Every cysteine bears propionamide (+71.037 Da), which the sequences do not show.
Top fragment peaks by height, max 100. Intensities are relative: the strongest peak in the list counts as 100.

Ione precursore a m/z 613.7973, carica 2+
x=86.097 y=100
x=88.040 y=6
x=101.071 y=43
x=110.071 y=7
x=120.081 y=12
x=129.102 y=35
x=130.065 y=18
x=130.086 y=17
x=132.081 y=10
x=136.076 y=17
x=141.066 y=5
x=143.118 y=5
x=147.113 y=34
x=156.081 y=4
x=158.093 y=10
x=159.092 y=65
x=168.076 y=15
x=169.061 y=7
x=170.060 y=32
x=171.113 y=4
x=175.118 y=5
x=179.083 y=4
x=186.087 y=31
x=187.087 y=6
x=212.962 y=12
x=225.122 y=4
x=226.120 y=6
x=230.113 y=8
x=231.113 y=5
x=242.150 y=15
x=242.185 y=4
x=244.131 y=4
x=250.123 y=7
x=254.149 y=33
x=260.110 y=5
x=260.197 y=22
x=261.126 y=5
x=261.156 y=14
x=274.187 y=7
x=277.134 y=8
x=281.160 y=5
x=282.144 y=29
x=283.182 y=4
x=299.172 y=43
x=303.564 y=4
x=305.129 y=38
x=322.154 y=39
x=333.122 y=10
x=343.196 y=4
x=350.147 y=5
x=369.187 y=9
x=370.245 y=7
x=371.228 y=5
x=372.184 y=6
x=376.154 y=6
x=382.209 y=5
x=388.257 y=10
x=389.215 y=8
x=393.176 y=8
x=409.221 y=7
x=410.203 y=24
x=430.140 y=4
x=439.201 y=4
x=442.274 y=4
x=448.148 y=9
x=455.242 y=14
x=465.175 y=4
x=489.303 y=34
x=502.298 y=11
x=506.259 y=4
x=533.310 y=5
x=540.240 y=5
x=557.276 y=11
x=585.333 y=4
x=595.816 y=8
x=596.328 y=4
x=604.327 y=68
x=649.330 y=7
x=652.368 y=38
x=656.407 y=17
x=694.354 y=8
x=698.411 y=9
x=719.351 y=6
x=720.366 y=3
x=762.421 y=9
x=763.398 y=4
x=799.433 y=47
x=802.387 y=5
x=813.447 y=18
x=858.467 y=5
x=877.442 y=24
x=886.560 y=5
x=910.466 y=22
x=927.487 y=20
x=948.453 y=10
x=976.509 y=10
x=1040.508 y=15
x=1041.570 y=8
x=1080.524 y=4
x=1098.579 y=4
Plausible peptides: {"WYDLM(+15.99)IQNK": "99%"}
Modified residues: oxidation on M5 | Formula: C56H83N13O16S | Theoretical neutral mass: 1225.5801 Da | Mass error: -0.1 ppm | Bonds covered: 8 of 8 | Protein: Succinate-semialdehyde dehydrogenase (ALDH5A1, A0AAA9TXM1) | Taxon: Bos taurus | Neutral mass: 1225.580 Da | Residues the ladder does not order: none
Fragment annotation: 86.097 [imm L/I], 88.040 [imm D], 101.071 [imm Q], 129.102 [y1-H2O], 130.086 [y1-NH3], 136.076 [imm Y], 147.113 [y1], 159.092 [imm W], 244.131 [y2-NH3], 261.156 [y2], 322.154 [a2], 350.147 [b2], 372.184 [y3-NH3], 376.154 [internal DLM(+15.99)], 389.215 [y3], 465.175 [b3], 502.298 [y4], 585.333 [y5-CH4SO], 649.330 [y5], 762.421 [y6], 813.447 [y7-CH4SO], 877.442 [y7], 976.509 [y8-CH4SO], 1040.508 [y8]
Further peaks fit a co-eluting peptide: QGIQFYTQLK [z=2] - 186.087 [b2], 260.197 [y2], 299.172 [b3], 388.257 [y3], 489.303 [y4], 652.368 [y5], 799.433 [y6], 927.487 [y7]

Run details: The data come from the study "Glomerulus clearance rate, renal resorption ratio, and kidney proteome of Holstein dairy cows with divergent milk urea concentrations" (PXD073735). Organism(s): Bos taurus. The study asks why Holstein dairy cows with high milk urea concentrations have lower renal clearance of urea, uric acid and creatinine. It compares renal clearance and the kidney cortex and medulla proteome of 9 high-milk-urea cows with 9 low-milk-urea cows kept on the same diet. Sample details: strain: German Holstein; material: kidney cortex and medulla; medium: total mixed ration, 15% crude protein. Proteins were proteolysed with trypsin. The mass spectrometer was Q Exactive HF.